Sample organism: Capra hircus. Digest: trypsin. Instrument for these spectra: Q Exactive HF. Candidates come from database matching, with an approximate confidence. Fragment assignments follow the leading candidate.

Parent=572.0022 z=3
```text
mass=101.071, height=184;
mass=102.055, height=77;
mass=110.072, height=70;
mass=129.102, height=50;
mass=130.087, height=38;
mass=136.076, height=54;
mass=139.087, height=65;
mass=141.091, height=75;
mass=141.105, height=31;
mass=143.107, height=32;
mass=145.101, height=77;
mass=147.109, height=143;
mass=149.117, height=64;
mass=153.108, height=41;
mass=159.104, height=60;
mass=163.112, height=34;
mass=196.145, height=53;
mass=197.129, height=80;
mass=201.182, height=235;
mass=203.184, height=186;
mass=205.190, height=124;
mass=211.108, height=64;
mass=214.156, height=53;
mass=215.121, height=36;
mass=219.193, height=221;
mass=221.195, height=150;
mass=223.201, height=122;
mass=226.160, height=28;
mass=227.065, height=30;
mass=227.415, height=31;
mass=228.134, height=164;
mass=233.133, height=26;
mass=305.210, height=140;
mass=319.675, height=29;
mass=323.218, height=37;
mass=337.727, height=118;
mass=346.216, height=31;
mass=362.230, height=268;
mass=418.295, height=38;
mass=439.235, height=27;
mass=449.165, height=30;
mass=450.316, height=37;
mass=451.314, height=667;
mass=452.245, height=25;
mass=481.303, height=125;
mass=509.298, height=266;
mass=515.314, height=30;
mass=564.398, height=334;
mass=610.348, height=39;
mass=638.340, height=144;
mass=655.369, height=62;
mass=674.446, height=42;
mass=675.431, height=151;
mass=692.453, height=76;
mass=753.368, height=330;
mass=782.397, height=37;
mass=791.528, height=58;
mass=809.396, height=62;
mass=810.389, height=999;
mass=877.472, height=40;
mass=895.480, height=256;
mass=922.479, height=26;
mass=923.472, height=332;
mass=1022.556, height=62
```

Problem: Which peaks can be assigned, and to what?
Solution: 451.31 (y1) | 226.16 (y1 2+) | 564.40 (y2) | 692.45 (y3) | 791.53 (y4) | 362.23 (b1) | 509.30 (b2) | 638.34 (b3) | 753.37 (b4) | 810.39 (b5) | 923.47 (b6) | 674.45 (y3-H2O) | 675.43 (y3-NH3) | 481.30 (a2) | 610.35 (a3) | 782.40 (a5) | 895.48 (a6) | 228.13 (VQ internal) | 449.17 (FEDG internal) | 101.07 (Q immonium) | 102.06 (E immonium) | 305.21 (intact tag)

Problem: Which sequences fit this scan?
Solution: [+304.2054]-GFEDGIVQLK[+304.2054] (0.99)

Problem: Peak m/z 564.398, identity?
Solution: m/z 564.398 corresponds to y2, i.e. the last 2 residues (LK), charge 1+.

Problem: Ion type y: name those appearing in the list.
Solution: y1, y2, y3 and y4.

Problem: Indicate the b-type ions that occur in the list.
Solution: b1, b2, b3, b4, b5 and b6.

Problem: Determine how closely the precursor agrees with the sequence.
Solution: The error is -4.4 ppm, given a calculated m/z of 572.0047.